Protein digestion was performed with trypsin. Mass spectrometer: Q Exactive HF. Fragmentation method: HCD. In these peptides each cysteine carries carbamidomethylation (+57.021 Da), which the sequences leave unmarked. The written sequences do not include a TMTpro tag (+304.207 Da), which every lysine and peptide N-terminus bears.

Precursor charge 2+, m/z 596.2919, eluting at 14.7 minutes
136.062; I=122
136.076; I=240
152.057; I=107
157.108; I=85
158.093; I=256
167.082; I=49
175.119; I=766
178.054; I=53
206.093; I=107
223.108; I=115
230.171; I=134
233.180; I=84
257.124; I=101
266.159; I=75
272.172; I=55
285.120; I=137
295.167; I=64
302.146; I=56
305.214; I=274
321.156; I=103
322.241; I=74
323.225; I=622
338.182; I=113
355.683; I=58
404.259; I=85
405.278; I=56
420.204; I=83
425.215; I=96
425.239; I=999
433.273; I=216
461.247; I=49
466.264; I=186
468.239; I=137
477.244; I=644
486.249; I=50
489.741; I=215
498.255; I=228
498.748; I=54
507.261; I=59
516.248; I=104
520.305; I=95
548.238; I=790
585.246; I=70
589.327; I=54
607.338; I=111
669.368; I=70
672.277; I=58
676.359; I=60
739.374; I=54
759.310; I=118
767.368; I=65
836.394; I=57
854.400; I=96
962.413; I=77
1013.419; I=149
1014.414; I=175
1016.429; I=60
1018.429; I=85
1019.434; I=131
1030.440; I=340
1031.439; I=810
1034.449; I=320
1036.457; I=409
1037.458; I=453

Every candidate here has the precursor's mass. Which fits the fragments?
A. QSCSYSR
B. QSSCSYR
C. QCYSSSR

The answer is B. Matching the b and y ions to the spectrum gives 7 for A, 11 for B and 3 for C.

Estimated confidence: 99%
Fragment assignments:
136.08: Y immonium
157.11: y1-H2O
158.09: y1-NH3
175.12: y1
305.21: intact tag
321.16: y2-NH3
338.18: y2
405.28: a1
425.22: y3
433.27: b1
520.31: b2
585.25: y4
589.33: b3-H2O
607.34: b3
672.28: y5
739.37: a4
759.31: y6
767.37: b4
836.39: b5-H2O
854.40: b5